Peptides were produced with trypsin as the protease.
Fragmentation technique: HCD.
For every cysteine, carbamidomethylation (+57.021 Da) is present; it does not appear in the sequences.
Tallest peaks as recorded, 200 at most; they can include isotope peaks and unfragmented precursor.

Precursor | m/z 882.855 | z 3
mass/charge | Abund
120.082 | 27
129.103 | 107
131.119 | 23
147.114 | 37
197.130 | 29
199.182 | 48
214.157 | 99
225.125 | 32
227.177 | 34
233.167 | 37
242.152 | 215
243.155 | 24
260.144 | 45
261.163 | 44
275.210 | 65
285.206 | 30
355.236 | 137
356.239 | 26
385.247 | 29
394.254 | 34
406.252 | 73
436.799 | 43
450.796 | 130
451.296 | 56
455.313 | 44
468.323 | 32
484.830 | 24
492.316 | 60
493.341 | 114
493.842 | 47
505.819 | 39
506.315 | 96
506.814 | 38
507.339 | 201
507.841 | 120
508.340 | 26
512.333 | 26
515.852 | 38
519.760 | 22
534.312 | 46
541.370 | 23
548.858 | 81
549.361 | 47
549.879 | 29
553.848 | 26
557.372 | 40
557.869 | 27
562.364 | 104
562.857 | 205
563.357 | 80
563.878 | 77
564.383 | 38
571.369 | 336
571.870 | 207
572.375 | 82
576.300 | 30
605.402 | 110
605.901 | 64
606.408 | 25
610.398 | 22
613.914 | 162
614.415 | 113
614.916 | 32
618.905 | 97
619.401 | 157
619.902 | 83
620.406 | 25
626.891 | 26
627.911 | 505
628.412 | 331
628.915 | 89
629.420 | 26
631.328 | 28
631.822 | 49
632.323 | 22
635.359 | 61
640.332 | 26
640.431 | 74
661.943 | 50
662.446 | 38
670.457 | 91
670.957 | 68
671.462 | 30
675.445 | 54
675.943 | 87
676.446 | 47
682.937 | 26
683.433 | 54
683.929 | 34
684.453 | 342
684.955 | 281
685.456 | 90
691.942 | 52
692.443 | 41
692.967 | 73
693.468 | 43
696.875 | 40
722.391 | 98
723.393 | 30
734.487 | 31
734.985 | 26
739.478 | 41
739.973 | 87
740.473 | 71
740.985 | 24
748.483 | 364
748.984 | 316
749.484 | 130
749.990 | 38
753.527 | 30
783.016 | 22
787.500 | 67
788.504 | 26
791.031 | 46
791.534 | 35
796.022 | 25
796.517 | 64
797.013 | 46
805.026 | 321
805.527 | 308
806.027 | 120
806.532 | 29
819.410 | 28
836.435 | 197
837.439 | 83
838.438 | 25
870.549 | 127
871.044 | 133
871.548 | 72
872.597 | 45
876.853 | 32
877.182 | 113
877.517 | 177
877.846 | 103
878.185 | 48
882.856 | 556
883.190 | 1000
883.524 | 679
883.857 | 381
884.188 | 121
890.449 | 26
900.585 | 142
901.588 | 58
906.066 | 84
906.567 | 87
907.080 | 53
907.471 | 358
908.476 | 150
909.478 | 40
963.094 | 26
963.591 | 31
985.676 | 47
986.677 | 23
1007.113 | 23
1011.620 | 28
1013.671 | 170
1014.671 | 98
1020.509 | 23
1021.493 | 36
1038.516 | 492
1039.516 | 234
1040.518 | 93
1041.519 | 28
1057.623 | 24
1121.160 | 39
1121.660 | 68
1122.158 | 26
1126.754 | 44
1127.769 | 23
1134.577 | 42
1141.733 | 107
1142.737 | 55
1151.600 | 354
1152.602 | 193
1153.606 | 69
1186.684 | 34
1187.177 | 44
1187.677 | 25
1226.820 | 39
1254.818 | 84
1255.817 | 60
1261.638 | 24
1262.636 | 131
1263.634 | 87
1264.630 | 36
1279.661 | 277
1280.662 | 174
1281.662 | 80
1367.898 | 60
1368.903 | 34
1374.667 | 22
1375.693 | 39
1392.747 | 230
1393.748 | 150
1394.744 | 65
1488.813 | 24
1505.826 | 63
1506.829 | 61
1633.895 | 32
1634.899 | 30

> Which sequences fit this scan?
RKGLGKFLIQILQLMANSTQMKK
Conf.: very strong, 99%
Other possibilities: nothing close

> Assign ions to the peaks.
147.114 (y(1) +K) | 275.210 (y(2) +K) | 406.252 (y(3) +M) | 534.312 (y(4) +Q) | 635.359 (y(5) +T) | 722.391 (y(6) +S) | 836.435 (y(7) +N) | 907.471 (y(8) +A) | 1038.516 (y(9) +M) | 519.760 (y(9)²⁺) | 1151.600 (y(10) +L) | 576.300 (y(10)²⁺) | 1279.661 (y(11) +Q) | 640.332 (y(11)²⁺) | 1392.747 (y(12) +L) | 696.875 (y(12)²⁺) | 1505.826 (y(13) +I) | 1633.895 (y(14) +Q) | 285.206 (b(2) +RK) | 455.313 (b(4) +GL) | 512.333 (b(5) +G) | 640.431 (b(6) +K) | 787.500 (b(7) +F) | 394.254 (b(7)²⁺) | 900.585 (b(8) +L) | 450.796 (b(8)²⁺) | 1013.671 (b(9) +I) | 507.339 (b(9)²⁺) | 1141.733 (b(10) +Q) | 571.369 (b(10)²⁺) | 1254.818 (b(11) +I) | 627.911 (b(11)²⁺) | 1367.898 (b(12) +L) | 684.453 (b(12)²⁺) | 748.483 (b(13)²⁺ +Q) | 805.026 (b(14)²⁺ +L) | 870.549 (b(15)²⁺ +M) | 906.066 (b(16)²⁺ +A) | 963.094 (b(17)²⁺ +N) | 1121.160 (b(20)²⁺ +STQ) | 1186.684 (b(21)²⁺ +M) | 129.103 (y(1)-H2O) | 819.410 (y(7)-NH3) | 890.449 (y(8)-NH3) | 1020.509 (y(9)-H2O) | 1021.493 (y(9)-NH3) | 1134.577 (y(10)-NH3) | 1261.638 (y(11)-H2O) | 1262.636 (y(11)-NH3) | 631.328 (y(11)-H2O²⁺) | 631.822 (y(11)-NH3²⁺) | 1488.813 (y(13)-NH3) | 385.247 (b(7)-H2O²⁺) | 562.364 (b(10)-H2O²⁺) | 562.857 (b(10)-NH3²⁺) | 618.905 (b(11)-H2O²⁺) | 619.401 (b(11)-NH3²⁺) | 675.445 (b(12)-H2O²⁺) | 675.943 (b(12)-NH3²⁺) | 739.478 (b(13)-H2O²⁺) | 739.973 (b(13)-NH3²⁺) | 796.022 (b(14)-H2O²⁺) | 796.517 (b(14)-NH3²⁺) | 985.676 (a(9)) | 1226.820 (a(11)) | 876.853 (prec-H2O³⁺) | 877.182 (prec-NH3³⁺) | 882.856 (prec³⁺) | 199.182 (internal-LI-CO) | 214.157 (internal-IQ-CO) | 227.177 (internal-LI) | 233.167 (internal-FL-CO) | 242.152 (internal-IQ) | 260.144 (internal-MK) | 261.163 (internal-FL) | 355.236 (internal-LIQ) | 468.323 (internal-LIQI) | 120.082 (imm. F) | 243.155 (internal-IQ isotope) | 356.239 (internal-LIQ isotope) | 451.296 (b(8)²⁺ isotope) | 507.841 (b(9)²⁺ isotope) | 508.340 (b(9)²⁺ 2nd isotope) | 563.357 (b(10)-NH3²⁺ isotope) | 571.870 (b(10)²⁺ isotope) | 572.375 (b(10)²⁺ 2nd isotope) | 619.902 (b(11)-NH3²⁺ isotope) | 620.406 (b(11)-NH3²⁺ 2nd isotope) | 628.412 (b(11)²⁺ isotope) | 628.915 (b(11)²⁺ 2nd isotope) | 629.420 (b(11)²⁺ 3rd isotope) | 632.323 (y(11)-NH3²⁺ isotope) | 676.446 (b(12)-NH3²⁺ isotope) | 684.955 (b(12)²⁺ isotope) | 685.456 (b(12)²⁺ 2nd isotope) | 723.393 (y(6) isotope) | 740.473 (b(13)-NH3²⁺ isotope) | 748.984 (b(13)²⁺ isotope) | 749.484 (b(13)²⁺ 2nd isotope) | 749.990 (b(13)²⁺ 3rd isotope) | 788.504 (b(7) isotope) | 797.013 (b(14)-NH3²⁺ isotope) | 805.527 (b(14)²⁺ isotope) | 806.027 (b(14)²⁺ 2nd isotope) | 806.532 (b(14)²⁺ 3rd isotope) | 837.439 (y(7) isotope) | 838.438 (y(7) 2nd isotope) | 871.044 (b(15)²⁺ isotope) | 871.548 (b(15)²⁺ 2nd isotope) | 877.517 (prec-NH3³⁺ isotope) | 877.846 (prec-NH3³⁺ 2nd isotope) | 878.185 (prec-NH3³⁺ 3rd isotope) | 883.190 (prec³⁺ isotope) | 883.524 (prec³⁺ 2nd isotope) | 883.857 (prec³⁺ 3rd isotope) | 901.588 (b(8) isotope) | 906.567 (b(16)²⁺ isotope) | 908.476 (y(8) isotope) | 909.478 (y(8) 2nd isotope) | 963.591 (b(17)²⁺ isotope) | 986.677 (a(9) isotope) | 1014.671 (b(9) isotope) | 1039.516 (y(9) isotope) | 1040.518 (y(9) 2nd isotope) | 1041.519 (y(9) 3rd isotope) | 1121.660 (b(20)²⁺ isotope) | 1122.158 (b(20)²⁺ 2nd isotope) | 1142.737 (b(10) isotope) | 1152.602 (y(10) isotope) | 1153.606 (y(10) 2nd isotope) | 1187.177 (b(21)²⁺ isotope) | 1187.677 (b(21)²⁺ 2nd isotope) | 1255.817 (b(11) isotope) | 1263.634 (y(11)-NH3 isotope) | 1264.630 (y(11)-NH3 2nd isotope) | 1280.662 (y(11) isotope) | 1281.662 (y(11) 2nd isotope) | 1368.903 (b(12) isotope) | 1393.748 (y(12) isotope) | 1394.744 (y(12) 2nd isotope) | 1506.829 (y(13) isotope) | 1634.899 (y(14) isotope)

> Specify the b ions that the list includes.
b2, b4, b5, b6, b7, b8, b9, b10, b11, b12, b13, b14, b15, b16, b17, b20 and b21.

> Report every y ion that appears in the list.
y1, y2, y3, y4, y5, y6, y7, y8, y9, y10, y11, y12, y13 and y14.